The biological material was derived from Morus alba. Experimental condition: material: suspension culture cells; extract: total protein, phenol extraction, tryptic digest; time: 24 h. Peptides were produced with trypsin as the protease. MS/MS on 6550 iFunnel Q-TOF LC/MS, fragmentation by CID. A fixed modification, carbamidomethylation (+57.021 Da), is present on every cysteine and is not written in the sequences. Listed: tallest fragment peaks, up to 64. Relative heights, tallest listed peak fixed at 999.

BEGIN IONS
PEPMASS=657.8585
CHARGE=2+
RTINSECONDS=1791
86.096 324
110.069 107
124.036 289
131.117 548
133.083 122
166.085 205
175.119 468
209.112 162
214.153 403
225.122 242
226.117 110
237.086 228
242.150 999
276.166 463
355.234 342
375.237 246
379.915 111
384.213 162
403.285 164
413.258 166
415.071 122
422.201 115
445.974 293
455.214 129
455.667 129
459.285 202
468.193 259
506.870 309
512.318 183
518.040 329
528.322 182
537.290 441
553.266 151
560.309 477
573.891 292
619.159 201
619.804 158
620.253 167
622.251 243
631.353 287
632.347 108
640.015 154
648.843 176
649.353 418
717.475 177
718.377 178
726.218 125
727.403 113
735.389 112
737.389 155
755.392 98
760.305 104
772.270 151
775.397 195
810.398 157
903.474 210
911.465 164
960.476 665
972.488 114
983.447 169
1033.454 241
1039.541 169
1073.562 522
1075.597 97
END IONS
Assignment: IQLGQGSAGQVT[Formyl]K
Match probability: 85%
Could also be: -
Molecular formula: C55H95N17O20; Calculated mass: 1313.6939 Da; Precursor error: +6.5 ppm; Intensity explained: 40%; Bond coverage: 7 of 12; From protein: Mitochondrial dicarboxylate/tricarboxylate transporter DTC (L484_019087, W9SZF7); Protein positions: 43-55
Marked peaks: 86.096: immonium L/I, 214.153: a2, 225.122: b2-NH3, 242.150: b2, 355.234: b3, 537.290: y11^2, 560.309: y5, 631.353: y6, 648.843: precursor-H2O^2, 649.353: precursor-NH3^2, 718.377: y7, 737.389: b8-H2O, 755.392: b8, 775.397: y8, 960.476: y10, 1039.541: b11, 1073.562: y11